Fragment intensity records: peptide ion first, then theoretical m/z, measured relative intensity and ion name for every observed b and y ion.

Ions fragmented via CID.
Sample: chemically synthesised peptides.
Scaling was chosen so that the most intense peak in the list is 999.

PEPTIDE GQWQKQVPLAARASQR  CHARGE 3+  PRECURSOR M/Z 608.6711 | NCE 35
175.119 8 y1
186.087 30 b2
195.608 1 y3++
303.178 3 y2
309.178 9 y5++
344.696 12 y6++
372.167 72 b3
378.693 2 b6++
380.215 15 y7++
390.210 11 y3
428.227 6 b7++
436.757 13 y8++
461.247 25 y4
476.754 47 b8++
485.283 475 y9++
500.225 30 b4
533.296 8 b9++
534.817 259 y10++
568.814 5 b10++
598.847 269 y11++
604.333 1 b11++
617.348 2 y5
628.320 12 b5
662.894 722 y12++
682.383 13 b12++
688.385 5 y6
726.923 714 y13++
756.379 39 b6
759.422 4 y7
761.418 10 b14++
819.963 999 y14++
825.447 65 b15++
855.447 62 b7
872.506 1 y8
883.992 1 y15++
952.500 58 b8
969.559 13 y9
1065.584 3 b9
1068.627 1 y10
1136.621 3 b10
1196.686 1 y11
1207.658 1 b11
1324.781 1 y12

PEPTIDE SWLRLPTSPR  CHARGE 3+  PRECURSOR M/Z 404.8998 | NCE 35
136.589 1 y2++
175.119 2 y1
180.106 1 y3++
272.156 12 b4++
272.172 12 y2
274.119 282 b2
279.156 43 y5++
328.698 24 b5++
335.698 3 y6++
359.204 15 y3
377.224 19 b6++
387.203 23 b3
413.748 64 y7++
427.748 8 b7++
460.251 15 y4
470.290 999 y8++
519.790 1 b9++
543.304 8 b4
557.304 27 y5
563.330 17 y9++
656.388 19 b5
670.388 2 y6
753.441 1 b6
854.488 1 b7
941.520 1 b8

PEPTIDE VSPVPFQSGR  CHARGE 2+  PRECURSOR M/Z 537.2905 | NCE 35
175.119 1 y1
187.108 13 b2
232.140 1 y2
284.160 19 b3
297.653 1 y5++
319.172 7 y3
346.180 52 y6++
383.229 129 b4
395.714 2 y7++
444.240 999 y8++
447.231 4 y4
480.282 4 b5
487.756 67 y9++
594.299 5 y5
627.350 3 b6
691.352 529 y6
755.409 5 b7
790.421 14 y7
842.441 2 b8
887.473 90 y8
899.462 1 b9
974.505 3 y9

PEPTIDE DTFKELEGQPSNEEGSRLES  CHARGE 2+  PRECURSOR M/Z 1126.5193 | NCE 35
364.150 6 b3
492.245 14 b4
504.278 7 y4
554.249 3 y10++
573.277 3 b10++
591.310 13 y5
616.793 3 b11++
621.288 62 b5
648.331 114 y6
695.316 7 y13++
734.372 61 b6
738.336 3 b13++
777.374 90 y7
816.379 7 y15++
831.368 4 b15++
863.415 126 b7
906.416 44 y8
920.436 30 b8
944.948 71 y17++
952.935 36 b17++
1009.477 83 b18++
1018.482 86 y18++
1020.459 47 y9
1048.495 204 b9
1069.006 257 y19++
1073.998 250 b19++
1107.491 42 y10
1145.547 8 b10
1204.544 999 y11
1232.579 12 b11
1332.603 49 y12
1346.622 15 b12
1389.624 506 y13
1475.665 38 b13
1518.667 152 y14
1604.708 53 b14
1631.751 125 y15
1661.729 7 b15
1748.761 7 b16
1760.793 87 y16
1888.888 7 y17
1904.862 1 b17

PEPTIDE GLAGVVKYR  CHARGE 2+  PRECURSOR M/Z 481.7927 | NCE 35
171.113 71 b2
175.119 36 y1
242.150 36 b3
283.176 32 y4++
299.171 85 b4
313.205 6 b7++
332.711 40 y5++
338.182 153 y2
361.221 367 y6++
396.740 999 y7++
398.240 128 b5
453.282 53 y8++
466.277 267 y3
497.308 42 b6
565.346 722 y4
625.403 8 b7
664.414 109 y5
721.436 269 y6
788.466 26 b8
792.473 261 y7
905.557 1 y8

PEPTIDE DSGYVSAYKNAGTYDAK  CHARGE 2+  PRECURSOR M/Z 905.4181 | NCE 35
260.088 10 b3
333.177 55 y3
420.198 6 y8++
423.151 148 b4
484.246 2 y9++
486.227 5 b9++
496.240 69 y4
522.219 95 b5
543.249 6 b10++
597.288 57 y5
601.296 29 y11++
607.278 2 b12++
609.251 31 b6
644.812 280 y12++
654.309 189 y6
657.802 12 b13++
680.289 76 b7
694.346 271 y13++
725.346 197 y7
739.333 8 b14++
775.878 94 y14++
796.847 16 b15++
804.389 234 y15++
832.365 24 b16++
839.389 688 y8
843.352 141 b8
847.905 999 y16++
967.484 486 y9
971.447 24 b9
1085.490 96 b10
1130.548 643 y10
1156.527 129 b11
1201.585 350 y11
1213.548 31 b12
1288.617 942 y12
1314.596 38 b13
1387.685 231 y13
1477.659 84 b14
1550.749 5 y14
1592.686 524 b15
1607.770 2 y15
1663.724 70 b16

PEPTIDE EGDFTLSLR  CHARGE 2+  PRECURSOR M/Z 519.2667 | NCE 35
175.119 109 y1
187.071 5 b2
288.203 231 y2
295.187 1 y5++
302.098 28 b3
368.721 24 y6++
375.235 999 y3
426.235 5 y7++
449.167 33 b4
454.745 1 y8++
488.319 699 y4
550.214 36 b5
589.367 472 y5
663.298 45 b6
736.435 82 y6
750.330 11 b7
851.462 29 y7
863.415 12 b8
908.484 3 y8

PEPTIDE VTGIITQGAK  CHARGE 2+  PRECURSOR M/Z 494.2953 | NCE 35
147.113 27 y1
201.123 239 b2
218.150 22 y2
258.145 60 b3
275.171 76 y3
309.184 10 y6++
371.229 306 b4
394.237 41 y8++
403.230 90 y4
444.761 128 y9++
484.313 239 b5
504.278 365 y5
585.361 31 b6
617.362 999 y6
713.419 56 b7
730.446 62 y7
770.441 28 b8
787.467 924 y8
841.478 112 b9
888.515 85 y9

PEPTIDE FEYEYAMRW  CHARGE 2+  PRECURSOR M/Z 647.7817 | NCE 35
205.097 146 y1
277.118 526 b2
361.198 301 y2
428.195 18 y6++
440.182 182 b3
492.239 319 y3
509.726 169 y7++
545.737 434 b8++
563.276 549 y4
569.224 313 b4
726.339 630 y5
732.288 159 b5
803.325 165 b6
855.382 337 y6
934.365 157 b7
1018.445 999 y7
1090.466 757 b8
1147.488 29 y8

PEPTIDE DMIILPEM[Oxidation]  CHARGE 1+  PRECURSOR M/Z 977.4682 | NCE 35
295.096 7 y2
360.159 32 b3
392.149 999 y3
473.243 79 b4
505.233 258 y4
586.327 133 b5
618.317 66 y5
683.380 16 b6
731.401 16 y6
812.422 31 b7
862.441 2 y7

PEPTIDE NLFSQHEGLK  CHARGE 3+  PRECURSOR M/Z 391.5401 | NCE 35
147.113 11 y1
159.113 3 y3++
228.134 82 b2
260.197 2 y2
292.164 6 y5++
317.218 4 y3
356.193 11 y6++
364.180 8 b6++
375.203 22 b3
399.709 72 y7++
428.701 2 b7++
446.261 5 y4
457.212 1 b8++
462.235 4 b4
473.243 999 y8++
529.785 57 y9++
583.320 5 y5
590.293 1 b5
711.378 1 y6
798.410 1 y7

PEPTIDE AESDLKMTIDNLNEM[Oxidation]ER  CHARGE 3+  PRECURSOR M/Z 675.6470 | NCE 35
201.087 63 b2
226.102 3 y3++
288.119 68 b3
304.162 52 y2
347.645 47 y5++
388.186 9 b7++
403.146 74 b4
404.187 128 y6++
438.710 15 b8++
451.197 127 y3
461.208 144 y7++
495.252 92 b9++
516.230 276 b5
518.722 153 y8++
552.766 106 b10++
575.264 259 y9++
580.240 265 y4
609.787 365 b11++
625.788 100 y10++
644.325 539 b6
691.308 44 y11++
694.282 984 y5
723.351 91 b13++
755.355 77 y12++
775.365 56 b7
787.872 131 b14++
807.367 137 y6
811.897 125 y13++
869.411 118 y14++
876.413 127 b8
912.927 999 y15++
921.409 149 y7
925.911 54 b16++
977.448 36 y16++
989.497 142 b9
1036.436 120 y8
1104.524 102 b10
1149.521 39 y9
1218.567 58 b11
1331.651 22 b12

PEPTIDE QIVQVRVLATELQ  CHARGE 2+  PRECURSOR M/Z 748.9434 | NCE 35
242.150 19 b2
260.160 27 y2
341.218 21 b3
389.203 41 y3
412.261 2 b7++
465.274 1 y8++
468.803 8 b8++
469.277 17 b4
490.251 71 y4
504.322 27 b9++
554.846 56 b10++
561.288 100 y5
568.345 46 b5
578.838 3 y10++
619.367 717 b11++
628.372 10 y11++
674.372 51 y6
675.909 999 b12++
684.914 15 y12++
724.446 45 b6
773.440 9 y7
823.515 87 b7
929.541 49 y8
936.599 561 b8
1007.636 348 b9
1028.610 27 y9
1108.684 264 b10
1156.668 29 y10
1237.726 128 b11
1255.737 47 y11
1350.810 36 b12
1368.821 2 y12

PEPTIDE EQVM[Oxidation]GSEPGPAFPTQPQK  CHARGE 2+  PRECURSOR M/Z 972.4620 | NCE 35
275.171 1 y2
357.177 4 b3
372.224 131 y3
500.283 14 y4
504.212 11 b4
535.785 1 y10++
561.234 10 b5
584.311 17 y11++
601.330 9 y5
648.266 25 b6
698.383 608 y6
777.308 202 b7
794.377 52 y15++
843.911 112 y16++
845.452 184 y7
874.361 4 b8
907.941 7 y17++
916.489 5 y8
931.383 46 b9
1013.541 75 y9
1028.435 1 b10
1070.563 28 y10
1099.472 68 b11
1167.616 999 y11
1246.541 260 b12
1296.658 93 y12
1343.594 3 b13
1383.690 21 y13
1440.712 76 y14
1444.641 20 b14
1572.700 119 b15
1587.747 21 y15
1669.753 1 b16
1686.816 5 y16
1797.811 10 b17
1814.874 1 y17